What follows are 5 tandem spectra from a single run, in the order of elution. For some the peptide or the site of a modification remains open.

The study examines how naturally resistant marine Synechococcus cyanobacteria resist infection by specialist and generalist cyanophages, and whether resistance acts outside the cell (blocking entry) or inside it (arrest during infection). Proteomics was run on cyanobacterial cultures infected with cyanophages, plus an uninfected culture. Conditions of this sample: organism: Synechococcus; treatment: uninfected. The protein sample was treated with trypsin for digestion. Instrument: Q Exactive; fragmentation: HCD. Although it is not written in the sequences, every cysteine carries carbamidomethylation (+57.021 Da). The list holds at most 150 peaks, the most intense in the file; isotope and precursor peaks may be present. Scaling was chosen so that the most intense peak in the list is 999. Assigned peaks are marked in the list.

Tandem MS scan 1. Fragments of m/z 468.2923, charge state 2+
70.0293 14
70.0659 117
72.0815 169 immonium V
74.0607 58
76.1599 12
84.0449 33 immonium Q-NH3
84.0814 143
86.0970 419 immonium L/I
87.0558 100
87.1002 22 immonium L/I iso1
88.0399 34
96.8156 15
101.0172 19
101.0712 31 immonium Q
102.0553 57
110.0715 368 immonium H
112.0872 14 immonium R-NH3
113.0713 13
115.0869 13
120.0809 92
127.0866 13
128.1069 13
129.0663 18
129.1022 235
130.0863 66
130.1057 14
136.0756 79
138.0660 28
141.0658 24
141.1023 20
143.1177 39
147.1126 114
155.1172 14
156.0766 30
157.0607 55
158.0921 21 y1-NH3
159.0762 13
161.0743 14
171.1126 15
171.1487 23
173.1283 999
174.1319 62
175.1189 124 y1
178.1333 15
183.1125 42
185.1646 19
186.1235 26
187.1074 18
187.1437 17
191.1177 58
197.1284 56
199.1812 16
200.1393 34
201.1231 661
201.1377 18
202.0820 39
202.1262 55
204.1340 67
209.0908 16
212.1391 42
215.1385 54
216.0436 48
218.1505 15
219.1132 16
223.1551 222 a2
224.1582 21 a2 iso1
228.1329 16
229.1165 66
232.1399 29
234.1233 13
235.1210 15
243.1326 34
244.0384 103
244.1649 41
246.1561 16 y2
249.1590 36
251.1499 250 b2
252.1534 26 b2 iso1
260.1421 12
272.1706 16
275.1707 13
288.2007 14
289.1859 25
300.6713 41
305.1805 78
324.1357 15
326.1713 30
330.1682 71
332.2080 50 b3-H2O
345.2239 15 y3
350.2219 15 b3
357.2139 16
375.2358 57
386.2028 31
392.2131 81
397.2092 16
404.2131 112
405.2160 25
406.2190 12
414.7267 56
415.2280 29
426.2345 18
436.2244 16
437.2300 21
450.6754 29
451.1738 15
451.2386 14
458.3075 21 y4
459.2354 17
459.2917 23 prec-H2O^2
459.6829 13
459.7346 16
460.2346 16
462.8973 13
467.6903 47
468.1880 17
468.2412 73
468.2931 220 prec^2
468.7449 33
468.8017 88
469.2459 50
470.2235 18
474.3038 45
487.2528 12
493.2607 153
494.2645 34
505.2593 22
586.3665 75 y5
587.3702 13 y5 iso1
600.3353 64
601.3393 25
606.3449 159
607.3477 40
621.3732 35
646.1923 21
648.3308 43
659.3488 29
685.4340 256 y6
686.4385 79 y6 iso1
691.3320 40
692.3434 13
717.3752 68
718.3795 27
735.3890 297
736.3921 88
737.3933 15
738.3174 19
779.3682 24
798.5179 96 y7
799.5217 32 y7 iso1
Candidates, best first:
- HLVQLVAR [very strong]

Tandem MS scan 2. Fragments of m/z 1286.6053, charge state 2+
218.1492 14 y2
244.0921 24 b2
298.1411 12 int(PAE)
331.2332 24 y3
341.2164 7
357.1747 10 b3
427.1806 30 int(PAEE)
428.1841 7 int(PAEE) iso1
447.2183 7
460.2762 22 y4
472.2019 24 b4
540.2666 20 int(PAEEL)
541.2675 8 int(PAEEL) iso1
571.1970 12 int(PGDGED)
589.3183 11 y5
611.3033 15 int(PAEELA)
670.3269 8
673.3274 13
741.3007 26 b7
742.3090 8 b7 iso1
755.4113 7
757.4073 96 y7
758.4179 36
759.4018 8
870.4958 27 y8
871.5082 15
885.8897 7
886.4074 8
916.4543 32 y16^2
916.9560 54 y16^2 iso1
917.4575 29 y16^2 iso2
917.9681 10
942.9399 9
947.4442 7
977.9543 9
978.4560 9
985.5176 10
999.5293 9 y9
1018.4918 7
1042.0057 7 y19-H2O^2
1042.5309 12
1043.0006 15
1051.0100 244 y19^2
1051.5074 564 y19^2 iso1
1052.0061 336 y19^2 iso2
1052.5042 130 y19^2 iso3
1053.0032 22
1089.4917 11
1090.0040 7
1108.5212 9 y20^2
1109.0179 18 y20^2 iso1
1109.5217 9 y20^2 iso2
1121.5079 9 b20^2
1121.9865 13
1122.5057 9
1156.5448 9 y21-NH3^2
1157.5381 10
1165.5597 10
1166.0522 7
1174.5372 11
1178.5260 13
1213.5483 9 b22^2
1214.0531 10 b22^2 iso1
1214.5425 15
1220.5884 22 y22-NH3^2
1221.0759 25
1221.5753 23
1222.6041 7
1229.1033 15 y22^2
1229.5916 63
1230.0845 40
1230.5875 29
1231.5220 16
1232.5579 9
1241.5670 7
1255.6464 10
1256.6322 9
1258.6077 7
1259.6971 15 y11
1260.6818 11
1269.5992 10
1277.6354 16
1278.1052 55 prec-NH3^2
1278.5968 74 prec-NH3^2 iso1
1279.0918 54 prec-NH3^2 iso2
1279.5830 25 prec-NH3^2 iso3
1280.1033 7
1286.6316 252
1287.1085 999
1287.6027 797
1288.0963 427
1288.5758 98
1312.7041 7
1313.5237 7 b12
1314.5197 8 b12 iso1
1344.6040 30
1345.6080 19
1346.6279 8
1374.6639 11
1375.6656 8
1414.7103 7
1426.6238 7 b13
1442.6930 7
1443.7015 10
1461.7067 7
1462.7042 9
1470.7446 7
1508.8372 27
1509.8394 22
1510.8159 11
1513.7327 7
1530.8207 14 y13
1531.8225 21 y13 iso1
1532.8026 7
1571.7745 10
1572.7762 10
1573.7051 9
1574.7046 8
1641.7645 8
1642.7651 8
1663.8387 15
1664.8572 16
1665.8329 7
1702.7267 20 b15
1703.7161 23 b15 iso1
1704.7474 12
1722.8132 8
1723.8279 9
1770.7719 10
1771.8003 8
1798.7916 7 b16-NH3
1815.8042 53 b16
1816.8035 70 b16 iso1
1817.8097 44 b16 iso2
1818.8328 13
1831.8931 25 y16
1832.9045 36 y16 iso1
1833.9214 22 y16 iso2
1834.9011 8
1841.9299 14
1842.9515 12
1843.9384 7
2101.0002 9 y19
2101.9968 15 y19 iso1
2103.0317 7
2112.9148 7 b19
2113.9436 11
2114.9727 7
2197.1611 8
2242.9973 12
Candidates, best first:
- N(deam)QIDPGDGEDRDLFELPAEELAK [weak]
- NQ(deam)IDPGDGEDRDLFELPAEELAK [weak]

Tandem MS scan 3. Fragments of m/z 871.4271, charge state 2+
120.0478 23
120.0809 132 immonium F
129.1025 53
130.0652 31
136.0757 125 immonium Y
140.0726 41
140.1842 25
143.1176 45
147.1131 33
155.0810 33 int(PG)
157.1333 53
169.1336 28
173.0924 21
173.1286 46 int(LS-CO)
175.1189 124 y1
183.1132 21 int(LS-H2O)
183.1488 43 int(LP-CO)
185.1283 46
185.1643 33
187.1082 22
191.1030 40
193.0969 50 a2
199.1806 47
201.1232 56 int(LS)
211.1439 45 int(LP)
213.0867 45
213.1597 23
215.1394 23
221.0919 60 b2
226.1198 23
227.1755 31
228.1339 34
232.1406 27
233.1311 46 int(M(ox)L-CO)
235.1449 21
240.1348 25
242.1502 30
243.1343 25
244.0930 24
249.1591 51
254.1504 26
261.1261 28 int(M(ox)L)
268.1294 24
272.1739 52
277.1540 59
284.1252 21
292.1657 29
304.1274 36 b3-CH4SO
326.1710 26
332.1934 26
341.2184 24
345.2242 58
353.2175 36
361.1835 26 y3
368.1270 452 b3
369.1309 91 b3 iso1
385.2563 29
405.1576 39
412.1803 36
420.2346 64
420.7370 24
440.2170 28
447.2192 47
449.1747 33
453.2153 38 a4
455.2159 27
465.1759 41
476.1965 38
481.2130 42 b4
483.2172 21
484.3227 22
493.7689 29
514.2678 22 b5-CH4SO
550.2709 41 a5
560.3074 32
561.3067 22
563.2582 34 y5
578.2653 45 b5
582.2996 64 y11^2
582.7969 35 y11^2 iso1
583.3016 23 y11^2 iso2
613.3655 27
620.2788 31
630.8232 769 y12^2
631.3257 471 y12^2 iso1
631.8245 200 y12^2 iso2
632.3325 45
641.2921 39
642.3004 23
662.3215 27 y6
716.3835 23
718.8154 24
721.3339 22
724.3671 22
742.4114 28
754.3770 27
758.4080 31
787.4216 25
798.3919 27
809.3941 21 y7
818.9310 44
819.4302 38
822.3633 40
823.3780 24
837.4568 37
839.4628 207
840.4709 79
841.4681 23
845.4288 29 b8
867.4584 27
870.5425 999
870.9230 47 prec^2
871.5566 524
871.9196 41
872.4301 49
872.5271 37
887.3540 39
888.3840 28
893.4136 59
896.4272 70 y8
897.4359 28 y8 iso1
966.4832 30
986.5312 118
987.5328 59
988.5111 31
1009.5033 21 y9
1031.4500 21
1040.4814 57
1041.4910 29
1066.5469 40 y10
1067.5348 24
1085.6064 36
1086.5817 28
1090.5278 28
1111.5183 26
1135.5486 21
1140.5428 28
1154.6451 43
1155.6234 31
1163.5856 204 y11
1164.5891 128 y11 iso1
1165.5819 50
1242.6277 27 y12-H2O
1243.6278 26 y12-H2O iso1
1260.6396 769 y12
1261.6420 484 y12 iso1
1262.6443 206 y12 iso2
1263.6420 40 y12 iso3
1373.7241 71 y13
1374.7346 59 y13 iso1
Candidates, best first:
- GYM(ox)LPPGLSFVAMGER at M+1 [very strong]

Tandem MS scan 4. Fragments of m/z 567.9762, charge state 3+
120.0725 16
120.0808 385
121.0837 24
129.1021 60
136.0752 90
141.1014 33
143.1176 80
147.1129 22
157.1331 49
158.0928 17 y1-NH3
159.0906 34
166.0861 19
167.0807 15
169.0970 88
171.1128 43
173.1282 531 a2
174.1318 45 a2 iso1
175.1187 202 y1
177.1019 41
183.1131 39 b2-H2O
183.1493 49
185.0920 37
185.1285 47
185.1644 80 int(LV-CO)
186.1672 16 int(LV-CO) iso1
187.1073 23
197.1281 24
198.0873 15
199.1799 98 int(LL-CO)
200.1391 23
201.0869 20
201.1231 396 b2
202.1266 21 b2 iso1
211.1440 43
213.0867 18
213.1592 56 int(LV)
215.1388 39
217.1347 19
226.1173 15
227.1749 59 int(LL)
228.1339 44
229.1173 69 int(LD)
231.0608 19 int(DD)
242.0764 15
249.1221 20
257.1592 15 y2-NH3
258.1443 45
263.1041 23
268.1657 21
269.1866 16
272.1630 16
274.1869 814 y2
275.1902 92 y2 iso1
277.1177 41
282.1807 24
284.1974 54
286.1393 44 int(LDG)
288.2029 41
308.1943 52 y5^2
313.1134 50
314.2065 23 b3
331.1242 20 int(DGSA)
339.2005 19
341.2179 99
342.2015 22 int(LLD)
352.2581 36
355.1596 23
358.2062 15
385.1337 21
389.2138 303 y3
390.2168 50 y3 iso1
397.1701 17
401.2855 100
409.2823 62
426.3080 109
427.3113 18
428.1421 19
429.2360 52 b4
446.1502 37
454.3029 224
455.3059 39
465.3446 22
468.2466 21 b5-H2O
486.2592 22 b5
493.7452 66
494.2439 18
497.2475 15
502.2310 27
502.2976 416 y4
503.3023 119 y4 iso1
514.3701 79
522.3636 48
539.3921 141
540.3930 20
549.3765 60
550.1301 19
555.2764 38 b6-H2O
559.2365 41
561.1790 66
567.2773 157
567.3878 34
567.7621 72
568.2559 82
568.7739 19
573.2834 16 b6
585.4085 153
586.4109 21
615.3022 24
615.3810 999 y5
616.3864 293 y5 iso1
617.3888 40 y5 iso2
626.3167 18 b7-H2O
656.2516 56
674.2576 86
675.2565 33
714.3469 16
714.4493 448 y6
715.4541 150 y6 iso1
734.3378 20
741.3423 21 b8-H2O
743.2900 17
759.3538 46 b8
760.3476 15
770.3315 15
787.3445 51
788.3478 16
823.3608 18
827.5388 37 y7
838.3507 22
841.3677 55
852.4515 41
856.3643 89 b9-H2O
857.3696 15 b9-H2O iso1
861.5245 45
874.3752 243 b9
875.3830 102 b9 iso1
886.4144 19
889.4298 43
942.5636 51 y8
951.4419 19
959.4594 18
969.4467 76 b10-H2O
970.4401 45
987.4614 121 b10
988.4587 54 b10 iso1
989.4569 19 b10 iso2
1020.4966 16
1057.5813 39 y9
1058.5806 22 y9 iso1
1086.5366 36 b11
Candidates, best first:
- SLLDGSADDLVLLDVR at M+1 [very strong]

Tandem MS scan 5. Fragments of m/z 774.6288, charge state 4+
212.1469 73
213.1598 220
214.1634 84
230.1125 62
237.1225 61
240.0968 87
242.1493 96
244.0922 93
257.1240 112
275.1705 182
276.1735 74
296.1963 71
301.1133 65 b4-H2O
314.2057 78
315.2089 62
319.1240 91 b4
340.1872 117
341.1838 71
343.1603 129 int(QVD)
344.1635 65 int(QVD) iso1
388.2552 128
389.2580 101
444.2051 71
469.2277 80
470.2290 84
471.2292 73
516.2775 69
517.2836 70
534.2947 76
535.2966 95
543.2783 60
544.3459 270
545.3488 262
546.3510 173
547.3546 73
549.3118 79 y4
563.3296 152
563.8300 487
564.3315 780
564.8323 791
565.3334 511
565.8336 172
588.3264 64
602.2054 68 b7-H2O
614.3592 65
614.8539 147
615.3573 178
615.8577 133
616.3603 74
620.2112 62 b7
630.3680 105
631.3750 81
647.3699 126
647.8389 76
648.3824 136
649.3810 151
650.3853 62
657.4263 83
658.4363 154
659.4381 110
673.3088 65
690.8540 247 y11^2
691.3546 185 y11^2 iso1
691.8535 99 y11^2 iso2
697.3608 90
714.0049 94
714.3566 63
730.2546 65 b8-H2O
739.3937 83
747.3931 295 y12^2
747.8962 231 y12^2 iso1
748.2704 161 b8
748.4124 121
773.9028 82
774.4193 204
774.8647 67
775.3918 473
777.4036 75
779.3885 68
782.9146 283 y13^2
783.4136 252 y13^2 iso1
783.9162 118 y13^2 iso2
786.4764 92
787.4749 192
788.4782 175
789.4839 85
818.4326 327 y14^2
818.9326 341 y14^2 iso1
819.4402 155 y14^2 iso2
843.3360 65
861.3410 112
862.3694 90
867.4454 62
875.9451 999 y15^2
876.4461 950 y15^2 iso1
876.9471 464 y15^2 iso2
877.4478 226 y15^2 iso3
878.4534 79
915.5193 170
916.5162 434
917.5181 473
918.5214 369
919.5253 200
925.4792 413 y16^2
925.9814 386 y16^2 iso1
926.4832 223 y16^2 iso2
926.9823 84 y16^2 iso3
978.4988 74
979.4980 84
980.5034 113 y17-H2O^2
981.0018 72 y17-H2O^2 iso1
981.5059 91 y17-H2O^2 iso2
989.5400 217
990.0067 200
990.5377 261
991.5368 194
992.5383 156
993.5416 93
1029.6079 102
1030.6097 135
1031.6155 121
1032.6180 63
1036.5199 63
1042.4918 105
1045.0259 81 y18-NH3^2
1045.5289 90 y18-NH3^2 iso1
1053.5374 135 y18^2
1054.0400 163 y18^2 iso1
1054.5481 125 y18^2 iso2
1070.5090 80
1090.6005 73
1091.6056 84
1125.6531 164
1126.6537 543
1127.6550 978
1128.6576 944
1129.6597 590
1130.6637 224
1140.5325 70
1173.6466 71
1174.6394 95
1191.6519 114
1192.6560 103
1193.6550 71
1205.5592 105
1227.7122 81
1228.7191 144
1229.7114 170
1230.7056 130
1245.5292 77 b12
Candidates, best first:
- SGSSDDAQLQQQVDAALSSQFRPEFLNR at M+1 [strong]